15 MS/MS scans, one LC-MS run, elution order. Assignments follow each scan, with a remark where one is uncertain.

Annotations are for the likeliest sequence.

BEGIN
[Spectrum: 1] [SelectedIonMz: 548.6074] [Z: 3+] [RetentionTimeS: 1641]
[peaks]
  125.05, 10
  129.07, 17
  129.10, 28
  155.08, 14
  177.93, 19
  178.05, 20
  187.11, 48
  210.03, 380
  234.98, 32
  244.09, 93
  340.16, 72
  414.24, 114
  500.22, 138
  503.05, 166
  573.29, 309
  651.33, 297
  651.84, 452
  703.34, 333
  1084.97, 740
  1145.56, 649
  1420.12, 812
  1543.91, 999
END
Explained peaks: 703.34 [y6], 1145.56 [y11], 651.33 [y13++], 129.07 [b2], 244.09 [b3], 129.10 [y1-H2O], 187.11 [y2-NH3]
Candidate sequences:
* GADVGVAGADKPELC(cam)GK	0.90

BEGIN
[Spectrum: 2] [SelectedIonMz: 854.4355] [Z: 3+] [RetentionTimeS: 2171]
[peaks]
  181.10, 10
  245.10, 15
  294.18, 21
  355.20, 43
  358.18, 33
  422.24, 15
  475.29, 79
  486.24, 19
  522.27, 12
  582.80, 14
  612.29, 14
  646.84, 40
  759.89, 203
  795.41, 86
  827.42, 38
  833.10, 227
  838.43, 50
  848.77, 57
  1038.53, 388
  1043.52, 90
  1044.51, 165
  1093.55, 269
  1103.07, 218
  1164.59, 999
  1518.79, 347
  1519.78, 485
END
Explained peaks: 475.29 [y4], 838.43 [y7], 1164.59 [y10], 582.80 [y10++], 646.84 [y11++], 1518.79 [y13], 759.89 [y13++], 795.41 [y14++], 1038.53 [y19++], 245.10 [b2], 358.18 [b3], 486.24 [b4], 1043.52 [b10], 1093.55 [y20-H2O++], 181.10 [b2-CH4SO], 294.18 [b3-CH4SO], 422.24 [b4-CH4SO], 833.10 [parent-CH4SO+++], 848.77 [parent-NH3+++], 355.20 [int. PEK], 1519.78 [y13 isotope]
Candidate sequences:
* M(ox)PLQGTTVQAPEKPTQFTDTQVK	0.90

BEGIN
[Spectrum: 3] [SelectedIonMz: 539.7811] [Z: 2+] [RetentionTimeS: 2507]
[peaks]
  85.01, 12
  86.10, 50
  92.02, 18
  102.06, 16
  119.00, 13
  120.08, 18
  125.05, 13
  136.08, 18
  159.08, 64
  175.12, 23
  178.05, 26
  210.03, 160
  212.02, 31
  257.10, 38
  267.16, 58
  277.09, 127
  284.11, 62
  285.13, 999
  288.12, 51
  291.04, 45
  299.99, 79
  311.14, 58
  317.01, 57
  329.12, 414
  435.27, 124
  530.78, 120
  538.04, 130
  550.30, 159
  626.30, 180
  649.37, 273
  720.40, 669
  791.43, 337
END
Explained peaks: 175.12 [y1], 435.27 [y3], 550.30 [y4], 649.37 [y5], 720.40 [y6], 791.43 [y7], 159.08 [b2], 288.12 [b3], 530.78 [parent-H2O++], 86.10 [Imm-L/I], 102.06 [Imm-E], 120.08 [Imm-F]
Candidate sequences:
* TGEAAVDLFR	0.99

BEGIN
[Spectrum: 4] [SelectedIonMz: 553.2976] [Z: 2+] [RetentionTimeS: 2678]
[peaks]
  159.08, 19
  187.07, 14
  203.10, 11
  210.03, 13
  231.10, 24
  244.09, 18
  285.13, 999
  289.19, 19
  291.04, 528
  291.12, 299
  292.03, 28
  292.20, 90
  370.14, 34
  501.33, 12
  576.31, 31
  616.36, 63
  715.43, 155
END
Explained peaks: 289.19 [y3], 501.33 [y5], 616.36 [y6], 715.43 [y7], 187.07 [b2], 244.09 [b3], 159.08 [a2]
Candidate sequences:
* DAGFVDLVAAK	0.90

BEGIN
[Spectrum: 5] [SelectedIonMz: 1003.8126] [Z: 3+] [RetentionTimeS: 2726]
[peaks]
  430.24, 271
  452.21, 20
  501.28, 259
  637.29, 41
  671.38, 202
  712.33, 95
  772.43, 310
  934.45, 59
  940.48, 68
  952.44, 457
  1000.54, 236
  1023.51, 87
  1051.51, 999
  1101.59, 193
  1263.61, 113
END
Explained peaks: 430.24 [y4], 501.28 [y5], 671.38 [y7], 772.43 [y8], 1000.54 [y10], 1101.59 [y11], 952.44 [b9], 1051.51 [b10], 1023.51 [a10]
Candidate sequences:
* VTVDGVEHDVPLDGSGNGC(cam)TDLTGIAPGTR	0.90

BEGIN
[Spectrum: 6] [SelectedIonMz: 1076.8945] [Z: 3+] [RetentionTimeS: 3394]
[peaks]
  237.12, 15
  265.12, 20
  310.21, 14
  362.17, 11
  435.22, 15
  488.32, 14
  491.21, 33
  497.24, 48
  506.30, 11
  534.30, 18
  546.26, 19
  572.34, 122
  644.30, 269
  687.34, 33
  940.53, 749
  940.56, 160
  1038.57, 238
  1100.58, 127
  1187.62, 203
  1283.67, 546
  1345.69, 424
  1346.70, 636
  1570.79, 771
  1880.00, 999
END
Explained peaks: 572.34 [y5], 1570.79 [y15], 1880.00 [y18], 1038.57 [y20++], 1283.67 [y24++], 265.12 [b2], 435.22 [b4], 534.30 [b5], 237.12 [a2], 506.30 [a5], 310.21 [int. PVL], 362.17 [int. PYT], 491.21 [int. EPYT], 687.34 [int. PYTEPV]
Candidate sequences:
* TYLGVEPYTEPVPVLPTAHYAMGGIPTNIK	0.90

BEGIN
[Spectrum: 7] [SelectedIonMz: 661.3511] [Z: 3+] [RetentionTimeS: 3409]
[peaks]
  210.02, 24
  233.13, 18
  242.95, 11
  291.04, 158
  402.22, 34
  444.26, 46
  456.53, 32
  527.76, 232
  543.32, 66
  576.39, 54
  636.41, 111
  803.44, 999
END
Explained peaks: 444.26 [y4], 543.32 [y5], 803.44 [y7], 402.22 [y7++]
Candidate sequences:
* LAGFGATLVAYDPYVTPAR	0.60
* none of these	0.40

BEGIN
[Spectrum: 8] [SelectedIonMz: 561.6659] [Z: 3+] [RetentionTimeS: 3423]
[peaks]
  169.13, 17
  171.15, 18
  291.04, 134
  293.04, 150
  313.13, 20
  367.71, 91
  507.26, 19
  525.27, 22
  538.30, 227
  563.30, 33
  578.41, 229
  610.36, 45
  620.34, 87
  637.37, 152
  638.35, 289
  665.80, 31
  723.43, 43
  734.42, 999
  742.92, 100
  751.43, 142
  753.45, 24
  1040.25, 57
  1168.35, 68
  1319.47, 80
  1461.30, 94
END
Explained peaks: 538.30 [y4], 637.37 [y5], 734.42 [y6], 367.71 [y6++], 742.92 [y14++], 620.34 [y5-NH3], 171.15 [a2], 525.27 [int. PPGVSS]
Candidate sequences:
* VVPPGVSSLLPVYISR	0.90

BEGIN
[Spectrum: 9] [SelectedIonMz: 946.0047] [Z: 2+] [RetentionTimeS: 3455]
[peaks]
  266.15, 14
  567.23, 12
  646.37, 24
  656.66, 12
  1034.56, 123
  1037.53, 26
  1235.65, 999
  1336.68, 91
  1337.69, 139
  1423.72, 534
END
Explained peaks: 646.37 [y5], 1037.53 [y8], 1235.65 [y10], 1336.68 [y11], 1423.72 [y12], 1337.69 [y11 isotope]
Candidate sequences:
* ALPSVSTPTLYDTWLAR	0.90

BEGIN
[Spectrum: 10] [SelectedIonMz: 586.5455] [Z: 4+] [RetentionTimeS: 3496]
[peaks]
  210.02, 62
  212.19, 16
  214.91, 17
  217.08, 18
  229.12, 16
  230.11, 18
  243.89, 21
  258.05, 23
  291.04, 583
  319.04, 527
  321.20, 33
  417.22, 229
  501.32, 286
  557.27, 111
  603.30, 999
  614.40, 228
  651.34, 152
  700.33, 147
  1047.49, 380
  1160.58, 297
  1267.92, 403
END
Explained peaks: 417.22 [y4], 603.30 [y5], 1047.49 [y9], 1160.58 [y10], 217.08 [b2], 229.12 [int. ID]
Candidate sequences:
* TDAVTPVGAAATQIDETVWGNAR	0.60
* none of these	0.40

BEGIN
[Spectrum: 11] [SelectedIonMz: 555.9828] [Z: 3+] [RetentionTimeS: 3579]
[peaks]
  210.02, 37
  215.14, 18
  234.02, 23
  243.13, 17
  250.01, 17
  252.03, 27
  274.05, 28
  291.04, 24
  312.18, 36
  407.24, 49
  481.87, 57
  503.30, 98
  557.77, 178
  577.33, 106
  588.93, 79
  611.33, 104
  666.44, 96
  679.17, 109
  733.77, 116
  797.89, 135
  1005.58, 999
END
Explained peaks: 312.18 [y2], 611.33 [y5], 1005.58 [y9], 503.30 [y9++]
Candidate sequences:
* ASELIFPLALAVEHR	0.60
* none of these	0.40

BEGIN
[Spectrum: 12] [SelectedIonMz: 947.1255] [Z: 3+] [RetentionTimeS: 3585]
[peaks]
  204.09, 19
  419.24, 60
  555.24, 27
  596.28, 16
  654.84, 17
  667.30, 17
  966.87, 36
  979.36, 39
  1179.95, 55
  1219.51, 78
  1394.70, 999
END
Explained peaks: 419.24 [y3], 1394.70 [y12], 1219.51 [b11]
Candidate sequences:
* GFASIHESDM(ox)QLIPDVTTAYIDPFR	0.60
* none of these	0.40

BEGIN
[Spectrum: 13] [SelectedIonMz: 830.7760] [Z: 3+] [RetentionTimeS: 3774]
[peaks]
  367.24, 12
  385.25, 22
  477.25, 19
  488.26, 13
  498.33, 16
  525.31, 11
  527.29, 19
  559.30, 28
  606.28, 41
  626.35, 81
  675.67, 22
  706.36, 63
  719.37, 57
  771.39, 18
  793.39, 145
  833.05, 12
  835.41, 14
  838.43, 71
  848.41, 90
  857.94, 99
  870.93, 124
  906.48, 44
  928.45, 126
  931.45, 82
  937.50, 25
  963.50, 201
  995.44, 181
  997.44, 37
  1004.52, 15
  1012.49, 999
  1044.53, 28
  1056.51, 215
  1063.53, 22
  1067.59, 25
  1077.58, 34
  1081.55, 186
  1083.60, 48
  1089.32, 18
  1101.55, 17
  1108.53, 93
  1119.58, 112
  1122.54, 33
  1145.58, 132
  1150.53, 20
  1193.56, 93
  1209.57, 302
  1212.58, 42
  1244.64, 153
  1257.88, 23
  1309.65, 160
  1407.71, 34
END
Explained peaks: 477.25 [y4], 606.28 [y5], 719.37 [y6], 848.41 [y7], 995.44 [y8], 1108.53 [y9], 1209.57 [y10], 1407.71 [y12], 385.25 [b4], 498.33 [b5], 1083.60 [b11], 931.45 [y8-CH4SO], 1145.58 [y10-CH4SO], 1244.64 [y11-CH4SO], 1044.53 [y19-H2O++], 367.24 [b4-H2O]
Candidate sequences:
* IVTAITGLDAQVVTLM(ox)EIENSTR	0.90

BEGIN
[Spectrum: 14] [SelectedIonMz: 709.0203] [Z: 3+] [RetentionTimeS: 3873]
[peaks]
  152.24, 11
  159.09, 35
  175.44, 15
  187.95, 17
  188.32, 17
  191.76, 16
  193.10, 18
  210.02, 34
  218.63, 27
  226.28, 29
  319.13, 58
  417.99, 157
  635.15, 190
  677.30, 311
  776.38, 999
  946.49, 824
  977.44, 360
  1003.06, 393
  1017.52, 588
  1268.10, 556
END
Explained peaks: 677.30 [y7], 776.38 [y8], 946.49 [y10], 1017.52 [y11], 977.44 [b9-H2O], 159.09 [Imm-W]
Candidate sequences:
* TGWIDTGYTLAGIVDAADGTK	0.60
* none of these	0.40

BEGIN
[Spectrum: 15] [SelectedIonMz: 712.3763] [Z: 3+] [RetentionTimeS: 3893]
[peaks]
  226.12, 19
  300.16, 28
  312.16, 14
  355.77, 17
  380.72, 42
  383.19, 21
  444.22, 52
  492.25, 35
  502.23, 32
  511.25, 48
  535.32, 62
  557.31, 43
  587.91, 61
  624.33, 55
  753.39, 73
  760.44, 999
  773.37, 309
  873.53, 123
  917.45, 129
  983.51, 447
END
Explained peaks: 535.32 [y5], 760.44 [y7], 380.72 [y7++], 226.12 [b3], 511.25 [b6], 312.16 [int. PDV], 383.19 [int. APDV], 444.22 [int. PQFA], 557.31 [int. PQFAL]
Candidate sequences:
* GAPDVAQIEYFAIPQFALGK	0.90

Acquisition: The sample derives from Clavibacter nebraskensis NCPPB 2581. Cells removed by centrifugation and filtration; filtrate concentrated (10 kDa), TCA-acetone precipitation, reduction, alkylation, dialysis, trypsin digestion, C18 desalting; nanoLC (C18, 120 min gradient) Q Exactive. Sample conditions: material: bacterial secretome; strain: DOAB232 (weakly aggressive); medium: tomato xylem sap (non-host). Protease: trypsin. The data come from Q Exactive.